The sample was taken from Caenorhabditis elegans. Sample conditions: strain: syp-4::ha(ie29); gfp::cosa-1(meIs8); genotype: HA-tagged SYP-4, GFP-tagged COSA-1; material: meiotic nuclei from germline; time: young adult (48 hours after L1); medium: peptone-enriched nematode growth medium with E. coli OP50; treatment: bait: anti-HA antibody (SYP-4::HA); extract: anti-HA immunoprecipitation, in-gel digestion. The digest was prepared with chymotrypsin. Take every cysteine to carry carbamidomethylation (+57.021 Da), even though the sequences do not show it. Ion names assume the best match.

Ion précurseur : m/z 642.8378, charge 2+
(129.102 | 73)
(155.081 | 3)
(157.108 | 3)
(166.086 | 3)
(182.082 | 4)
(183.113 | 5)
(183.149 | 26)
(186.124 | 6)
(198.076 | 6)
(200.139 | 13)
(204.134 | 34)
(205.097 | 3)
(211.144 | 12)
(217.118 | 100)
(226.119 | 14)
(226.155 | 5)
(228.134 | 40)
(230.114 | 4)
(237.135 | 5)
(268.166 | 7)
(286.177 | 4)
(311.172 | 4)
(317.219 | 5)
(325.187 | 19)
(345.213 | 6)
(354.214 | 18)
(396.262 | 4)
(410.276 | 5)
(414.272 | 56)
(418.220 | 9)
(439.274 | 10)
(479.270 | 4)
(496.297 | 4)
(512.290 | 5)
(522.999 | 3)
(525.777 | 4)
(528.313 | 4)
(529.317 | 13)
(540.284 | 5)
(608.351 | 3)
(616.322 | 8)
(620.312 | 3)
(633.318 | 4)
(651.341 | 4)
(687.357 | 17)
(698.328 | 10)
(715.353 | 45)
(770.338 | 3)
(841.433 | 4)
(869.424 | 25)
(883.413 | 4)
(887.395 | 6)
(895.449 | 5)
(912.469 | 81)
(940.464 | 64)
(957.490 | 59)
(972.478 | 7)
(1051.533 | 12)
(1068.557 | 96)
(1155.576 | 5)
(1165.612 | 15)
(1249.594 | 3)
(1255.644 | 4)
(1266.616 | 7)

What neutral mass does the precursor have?
1283.661 Da. Working: subtract the proton mass 1.00728 from the m/z, then multiply by 2.

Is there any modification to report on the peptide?
None to report.

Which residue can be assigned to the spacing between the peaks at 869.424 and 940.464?
The gap equals 71.040 and corresponds to alanine (A), which has a residue mass of 71.037.

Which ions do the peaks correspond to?
217.118 is y2+ +PT; 345.213 is y3+ +K; 418.220 is b3+ +RFN; 715.353 is b6+ +PEA; 869.424 is b8+ +PG; 940.464 is b9+ +A; 1068.557 is b10+ +K; 1165.612 is b11+ +P; 698.328 is b6-NH3+; 1051.533 is b10-NH3+; 525.777 is b10-H2O++; 687.357 is a6+; 841.433 is a8+; 912.469 is a9+; 226.119 is int(APG); 354.214 is int(PGAK)

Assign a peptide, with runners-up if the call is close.
RFNPEAPGAKPT
Confidence in the match: 99%
Close rivals: n/a